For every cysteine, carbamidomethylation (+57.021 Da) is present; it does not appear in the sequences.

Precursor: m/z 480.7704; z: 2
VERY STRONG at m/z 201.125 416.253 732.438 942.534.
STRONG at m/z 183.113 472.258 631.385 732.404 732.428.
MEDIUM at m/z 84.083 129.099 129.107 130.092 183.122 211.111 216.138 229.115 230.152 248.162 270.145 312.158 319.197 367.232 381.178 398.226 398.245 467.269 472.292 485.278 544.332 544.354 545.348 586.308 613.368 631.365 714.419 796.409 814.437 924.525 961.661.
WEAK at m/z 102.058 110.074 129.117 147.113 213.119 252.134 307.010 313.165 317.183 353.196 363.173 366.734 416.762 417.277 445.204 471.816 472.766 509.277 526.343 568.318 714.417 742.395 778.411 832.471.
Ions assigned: 147.113 y1 +K; 248.162 y2 +T; 319.197 y3 +A; 416.253 y4 +P; 544.354 y5 +K; 631.385 y6 +S; 732.428 y7 +T; 229.115 b2 +EV; 814.437 b8; 230.152 y2-H2O; 398.245 y4-H2O; 526.343 y5-H2O; 613.368 y6-H2O; 714.417 y7-H2O; 211.111 b2-H2O; 312.158 b3-H2O; 313.165 b6-NH3++; 796.409 b8-H2O; 201.125 a2; 472.258 prec-NH3++; 252.134 int PAT-H2O; 270.145 int PAT; 317.183 int TSK; 84.083 K-NH3 immonium
First choice: EVTSKPATK
Match probability: 99%
Could also be: none
Mods: none
Elemental formula: C41H73N11O15
Theoretical neutral mass: 959.5288 Da
Mass error: -2.6 ppm
Share of listed intensity explained: 40%
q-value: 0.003

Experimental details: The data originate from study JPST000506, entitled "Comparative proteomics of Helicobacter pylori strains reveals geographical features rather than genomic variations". Recorded for this sample: organism: Helicobacter pylori. Proteins were subjected to digestion with trypsin.